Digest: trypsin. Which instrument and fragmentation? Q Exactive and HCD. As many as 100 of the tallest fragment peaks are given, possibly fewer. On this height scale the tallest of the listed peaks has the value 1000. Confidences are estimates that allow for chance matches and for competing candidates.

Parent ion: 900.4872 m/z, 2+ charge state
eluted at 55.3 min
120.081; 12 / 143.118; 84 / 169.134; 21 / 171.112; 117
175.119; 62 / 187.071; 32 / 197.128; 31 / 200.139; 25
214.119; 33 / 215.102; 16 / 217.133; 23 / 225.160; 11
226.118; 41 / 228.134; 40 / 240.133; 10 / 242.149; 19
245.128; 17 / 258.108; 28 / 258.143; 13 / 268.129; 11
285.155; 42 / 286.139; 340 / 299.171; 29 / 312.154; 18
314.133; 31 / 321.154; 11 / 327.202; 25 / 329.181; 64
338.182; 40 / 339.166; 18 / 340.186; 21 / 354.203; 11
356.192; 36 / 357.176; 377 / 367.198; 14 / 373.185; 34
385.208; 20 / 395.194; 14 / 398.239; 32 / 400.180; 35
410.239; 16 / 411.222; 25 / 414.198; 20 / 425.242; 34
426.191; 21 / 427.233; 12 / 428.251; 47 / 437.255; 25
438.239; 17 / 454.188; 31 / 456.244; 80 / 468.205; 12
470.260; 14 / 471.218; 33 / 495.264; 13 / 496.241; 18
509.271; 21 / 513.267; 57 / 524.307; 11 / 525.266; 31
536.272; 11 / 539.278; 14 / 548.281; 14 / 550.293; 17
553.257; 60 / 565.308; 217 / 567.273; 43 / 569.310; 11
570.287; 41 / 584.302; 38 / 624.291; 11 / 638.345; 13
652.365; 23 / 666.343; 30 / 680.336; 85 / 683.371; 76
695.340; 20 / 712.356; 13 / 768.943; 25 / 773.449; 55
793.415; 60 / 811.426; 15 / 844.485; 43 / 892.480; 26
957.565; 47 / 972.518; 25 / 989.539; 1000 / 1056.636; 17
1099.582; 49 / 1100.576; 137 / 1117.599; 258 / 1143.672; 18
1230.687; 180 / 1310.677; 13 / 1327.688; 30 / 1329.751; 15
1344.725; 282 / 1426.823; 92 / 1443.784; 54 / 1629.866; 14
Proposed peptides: {"AVDAVNLQPVIDQVYR": "99%"}
Elemental formula: C80H130N22O25 | Explained intensity: 80% | Measured neutral mass: 1798.960 Da
Annotated peaks: y1 = 175.119 | y2 = 338.182 | y3 = 437.255 | y4 = 565.308 | y5 = 680.336 | y6 = 793.415 | y7 = 892.480 | y8 = 989.539 | y9 = 1117.599 | y10 = 1230.687 | y11 = 1344.725 | y12 = 1443.784 | y14 = 1629.866 | b2 = 171.112 | b3 = 286.139 | b4 = 357.176 | b5 = 456.244 | b6 = 570.287 | b7 = 683.371 | b8 = 811.426 | y2-17 = 321.154 | y4-17 = 548.281 | y8-17 = 972.518 | y9-18 = 1099.582 | y9-17 = 1100.576 | y9-18^2 = 550.293 | y11-17 = 1327.688 | b3-18 = 268.129 | b4-18 = 339.166 | b6-17 = 553.257 | b7-17 = 666.343 | a2 = 143.118 | a3 = 258.143 | a4 = 329.181 | a5 = 428.251 | PV-28 internal = 169.134 | DA internal = 187.071 | PV internal = 197.128 | NL-28 internal = 200.139 | VN internal = 214.119 | VD internal = 215.102 | QP internal = 226.118 | NL internal = 228.134 | LQ internal = 242.149 | AVN internal = 285.155 | VNL internal = 327.202 | NLQ internal = 356.192 | VDAV internal = 385.208 | AVNL internal = 398.239 | DAVN internal = 400.180 | PVID internal = 425.242 | PVIDQV internal = 652.365